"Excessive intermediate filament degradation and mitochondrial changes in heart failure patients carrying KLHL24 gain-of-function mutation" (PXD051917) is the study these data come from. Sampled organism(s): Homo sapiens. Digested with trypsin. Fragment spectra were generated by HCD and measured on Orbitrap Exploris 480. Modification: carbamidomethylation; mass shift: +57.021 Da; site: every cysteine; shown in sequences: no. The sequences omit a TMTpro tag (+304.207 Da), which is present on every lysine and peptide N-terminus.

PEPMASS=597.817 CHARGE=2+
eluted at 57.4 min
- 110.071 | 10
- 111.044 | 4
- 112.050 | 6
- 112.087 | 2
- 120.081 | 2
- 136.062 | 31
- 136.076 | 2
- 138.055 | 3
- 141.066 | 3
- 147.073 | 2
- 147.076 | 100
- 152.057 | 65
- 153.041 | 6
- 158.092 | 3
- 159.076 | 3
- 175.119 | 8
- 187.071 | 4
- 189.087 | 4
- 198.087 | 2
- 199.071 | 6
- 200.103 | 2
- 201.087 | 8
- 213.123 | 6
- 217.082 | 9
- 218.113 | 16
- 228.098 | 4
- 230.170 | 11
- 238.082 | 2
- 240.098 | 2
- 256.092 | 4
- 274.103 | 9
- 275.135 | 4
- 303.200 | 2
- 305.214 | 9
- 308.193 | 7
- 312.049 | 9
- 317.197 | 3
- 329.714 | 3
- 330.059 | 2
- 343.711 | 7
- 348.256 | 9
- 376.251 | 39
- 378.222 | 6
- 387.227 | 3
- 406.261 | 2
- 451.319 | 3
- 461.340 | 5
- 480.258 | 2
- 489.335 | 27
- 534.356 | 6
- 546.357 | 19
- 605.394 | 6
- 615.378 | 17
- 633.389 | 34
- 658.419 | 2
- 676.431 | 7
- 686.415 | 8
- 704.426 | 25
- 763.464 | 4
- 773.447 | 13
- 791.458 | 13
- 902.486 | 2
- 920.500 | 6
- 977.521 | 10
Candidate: AIGSASEGAQ
Assignment confidence: almost certain
Modifications: only the fixed ones
Elemental formula: C43[13C]7H84N12[15N]2O19
Calculated monoisotopic mass: 1193.6213 Da
Intensity explained: 65%
Bond coverage: 9 of 9
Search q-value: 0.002
Precursor neutral mass: 1193.619 Da
Peptide ends: one end was not made by the enzyme
Order not fixed by the main ion series: none
Fragment ions: 147.076 = y1+; 376.251 = b1+; 633.389 = b4+; 489.335 = b2+; 704.426 = b5+; 546.357 = b3+; 615.378 = b4-H2O+; 218.113 = y2+; 791.458 = b6+; 773.447 = b6-H2O+; 977.521 = b8+; 305.214 = tag ion; 217.082 = int. SE; 348.256 = a1+; 274.103 = int. SEG; 201.087 = y2-NH3+; 686.415 = b5-H2O+; 676.431 = a5+; 920.500 = b7+; 199.071 = int. SE-H2O; 605.394 = a4+; 461.340 = a2+; 256.092 = int. SEG-H2O; 187.071 = int. EG; 763.464 = a6+; 189.087 = int. SE-CO; 275.135 = y3+; 159.076 = int. SA; 141.066 = int. SA-H2O; 200.103 = y2-H2O+; 902.486 = b7-H2O+